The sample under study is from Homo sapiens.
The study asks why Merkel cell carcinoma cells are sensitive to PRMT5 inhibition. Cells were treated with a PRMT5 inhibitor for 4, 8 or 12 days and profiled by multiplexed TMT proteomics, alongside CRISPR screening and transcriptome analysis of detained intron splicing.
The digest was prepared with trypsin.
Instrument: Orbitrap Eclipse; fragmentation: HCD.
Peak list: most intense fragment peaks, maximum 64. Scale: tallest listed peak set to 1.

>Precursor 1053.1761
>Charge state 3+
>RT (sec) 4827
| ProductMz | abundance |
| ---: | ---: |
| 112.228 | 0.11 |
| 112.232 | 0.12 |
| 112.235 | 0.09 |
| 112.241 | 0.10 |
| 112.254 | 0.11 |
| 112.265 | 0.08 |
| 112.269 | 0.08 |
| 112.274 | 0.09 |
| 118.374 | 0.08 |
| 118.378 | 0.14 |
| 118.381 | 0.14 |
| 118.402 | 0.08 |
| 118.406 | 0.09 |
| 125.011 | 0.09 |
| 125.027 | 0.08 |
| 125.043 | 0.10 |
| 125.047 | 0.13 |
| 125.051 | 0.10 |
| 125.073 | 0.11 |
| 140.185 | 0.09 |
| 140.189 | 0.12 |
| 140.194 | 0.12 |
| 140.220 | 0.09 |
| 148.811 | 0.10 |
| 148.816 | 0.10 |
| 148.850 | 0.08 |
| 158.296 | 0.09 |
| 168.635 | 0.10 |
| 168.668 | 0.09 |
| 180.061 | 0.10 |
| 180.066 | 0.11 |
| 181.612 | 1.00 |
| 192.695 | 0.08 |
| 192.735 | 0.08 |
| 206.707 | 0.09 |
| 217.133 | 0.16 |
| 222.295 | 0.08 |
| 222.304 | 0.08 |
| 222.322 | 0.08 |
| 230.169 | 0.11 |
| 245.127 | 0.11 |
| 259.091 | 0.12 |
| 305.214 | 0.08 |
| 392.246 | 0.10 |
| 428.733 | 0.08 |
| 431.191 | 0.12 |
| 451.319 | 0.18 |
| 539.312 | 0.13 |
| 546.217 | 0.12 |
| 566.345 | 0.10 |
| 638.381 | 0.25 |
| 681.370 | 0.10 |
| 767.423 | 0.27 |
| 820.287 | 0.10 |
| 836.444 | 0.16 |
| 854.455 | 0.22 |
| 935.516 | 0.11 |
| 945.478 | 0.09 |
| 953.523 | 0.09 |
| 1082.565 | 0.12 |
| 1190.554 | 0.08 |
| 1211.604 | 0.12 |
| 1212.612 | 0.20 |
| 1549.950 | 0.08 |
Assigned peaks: y1 +K[+304.2071] 451.319, y2 +D 566.345, y3 +D 681.370, y5 +TY 945.478, b1 +[+304.2071]-S 392.246, b2 +F 539.312, b3 +V 638.381, b4 +E 767.423, b5 +S 854.455, b6 +V 953.523, b7 +E 1082.565, b8 +E 1211.604, b5-H2O 836.444, b6-H2O 935.516, internal PFAD 431.191, internal PFADD 546.217, intact tag 305.214
Sequence: [+304.2071]-SFVESVEEIPFADDVEDTYDDK[+304.2071] (99%)
PTMs: a TMTpro tag on the N-terminus and a TMTpro tag on K22; Theoretical neutral mass: 3156.5160 Da; Precursor mass error: -3.0 ppm; Bonds covered: 12 of 21; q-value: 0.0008; Protein: [F-actin]-monooxygenase MICAL3 (MICAL3, Q7RTP6); Organism: Homo sapiens